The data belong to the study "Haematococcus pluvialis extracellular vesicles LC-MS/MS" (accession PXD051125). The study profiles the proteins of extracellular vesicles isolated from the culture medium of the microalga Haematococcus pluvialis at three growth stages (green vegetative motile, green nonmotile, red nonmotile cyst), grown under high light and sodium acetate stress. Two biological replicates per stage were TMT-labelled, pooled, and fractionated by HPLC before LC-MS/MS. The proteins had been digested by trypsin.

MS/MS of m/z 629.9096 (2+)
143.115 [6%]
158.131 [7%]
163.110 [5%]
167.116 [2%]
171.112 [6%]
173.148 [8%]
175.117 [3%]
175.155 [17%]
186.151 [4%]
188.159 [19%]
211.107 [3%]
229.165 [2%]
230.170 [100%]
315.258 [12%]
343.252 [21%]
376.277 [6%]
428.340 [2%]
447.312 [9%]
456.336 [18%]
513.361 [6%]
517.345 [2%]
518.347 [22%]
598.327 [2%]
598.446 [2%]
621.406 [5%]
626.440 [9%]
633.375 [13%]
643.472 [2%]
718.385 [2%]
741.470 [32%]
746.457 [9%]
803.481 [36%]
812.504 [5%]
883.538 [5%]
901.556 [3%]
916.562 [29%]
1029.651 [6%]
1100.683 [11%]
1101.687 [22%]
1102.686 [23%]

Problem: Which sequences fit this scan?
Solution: (tmt)-IIGLDAAK(tmt) (99%)

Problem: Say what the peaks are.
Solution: 230.170 is intact tag | 803.481 is y6 | 741.470 is b5 | 916.562 is y7 | 518.347 is y3 | 343.252 is b1 | 456.336 is b2 | 633.375 is y4 | 315.258 is a1 | 746.457 is y5 | 447.312 is y2 | 626.440 is b4 | 513.361 is b3 | 376.277 is y1 | 171.112 is internal-IG | 143.115 is internal-IG-CO | 812.504 is b6 | 883.538 is b7 | 598.446 is a4 | 428.340 is a2